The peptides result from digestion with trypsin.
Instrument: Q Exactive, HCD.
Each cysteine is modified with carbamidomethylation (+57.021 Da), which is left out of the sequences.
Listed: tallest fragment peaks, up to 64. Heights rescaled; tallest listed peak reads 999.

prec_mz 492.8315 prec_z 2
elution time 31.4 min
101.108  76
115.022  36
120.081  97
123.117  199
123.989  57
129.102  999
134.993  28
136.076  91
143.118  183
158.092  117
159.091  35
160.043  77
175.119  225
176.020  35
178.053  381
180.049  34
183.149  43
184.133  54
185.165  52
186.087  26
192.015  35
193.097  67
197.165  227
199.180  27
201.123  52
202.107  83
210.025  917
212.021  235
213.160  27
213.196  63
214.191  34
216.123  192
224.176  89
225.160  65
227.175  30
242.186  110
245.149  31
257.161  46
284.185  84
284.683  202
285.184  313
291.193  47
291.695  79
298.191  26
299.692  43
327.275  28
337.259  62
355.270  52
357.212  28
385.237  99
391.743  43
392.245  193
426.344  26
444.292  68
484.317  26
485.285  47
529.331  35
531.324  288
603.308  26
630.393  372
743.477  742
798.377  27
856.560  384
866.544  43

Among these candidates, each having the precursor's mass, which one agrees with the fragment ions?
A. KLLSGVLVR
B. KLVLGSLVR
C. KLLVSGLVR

C, sequence KLLVSGLVR.

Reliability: high
Marked peaks:
* 175.119 = y1
* 444.292 = y4
* 531.324 = y5
* 630.393 = y6
* 743.477 = y7
* 856.560 = y8
* 242.186 = b2
* 355.270 = b3
* 158.092 = y1-NH3
* 257.161 = y2-NH3
* 224.176 = b2-H2O
* 225.160 = b2-NH3
* 337.259 = b3-H2O
* 101.108 = a1
* 214.191 = a2
* 327.275 = a3
* 484.317 = p-NH3 2+
* 357.212 = LVSG internal